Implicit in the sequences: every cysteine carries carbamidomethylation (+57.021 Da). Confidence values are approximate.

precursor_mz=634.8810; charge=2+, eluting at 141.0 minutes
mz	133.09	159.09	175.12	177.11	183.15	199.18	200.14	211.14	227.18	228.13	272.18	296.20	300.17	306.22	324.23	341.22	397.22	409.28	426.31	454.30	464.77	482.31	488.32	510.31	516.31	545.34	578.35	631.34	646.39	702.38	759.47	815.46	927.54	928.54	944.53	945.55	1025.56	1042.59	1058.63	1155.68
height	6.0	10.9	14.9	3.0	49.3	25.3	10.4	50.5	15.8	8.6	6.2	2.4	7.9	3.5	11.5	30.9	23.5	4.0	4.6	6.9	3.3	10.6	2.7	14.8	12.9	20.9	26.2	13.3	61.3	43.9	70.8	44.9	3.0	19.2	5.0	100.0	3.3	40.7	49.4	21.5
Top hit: LPLADTEKLIR
Match confidence: very high
Chemical formula: C57H101N15O17
Monoisotopic mass: 1267.7500 Da
Precursor error: -2.0 ppm
Explained intensity: 52%
Backbone bonds with an ion: 5 of 10
Source protein: Septin-1 (SEPTIN1, Q8WYJ6)
Protein positions: 329-339
Taxon: Homo sapiens
Peptide ends: one end was not made by the enzyme
Peak labels: y(1) = 175.12, y(6) = 759.47, y(8) = 945.55, y(9) = 1058.63, y(10) = 1155.68, y(10)²⁺ = 578.35, b(2) = 211.14, b(3) = 324.23, y(8)-H2O = 927.54, y(8)-NH3²⁺ = 464.77, b(3)-H2O = 306.22, a(2) = 183.15, int LI-CO = 199.18, int LI = 227.18

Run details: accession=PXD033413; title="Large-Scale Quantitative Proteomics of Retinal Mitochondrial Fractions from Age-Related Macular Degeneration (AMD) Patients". The sample material stems from Homo sapiens. Sample conditions: material: retinal pigment epithelium, organelle-enriched fraction; clinical group: early AMD (Minnesota Grading System stage 2). Enzyme used for proteolysis: trypsin. Tandem mass spectra were obtained on Orbitrap Fusion Lumos.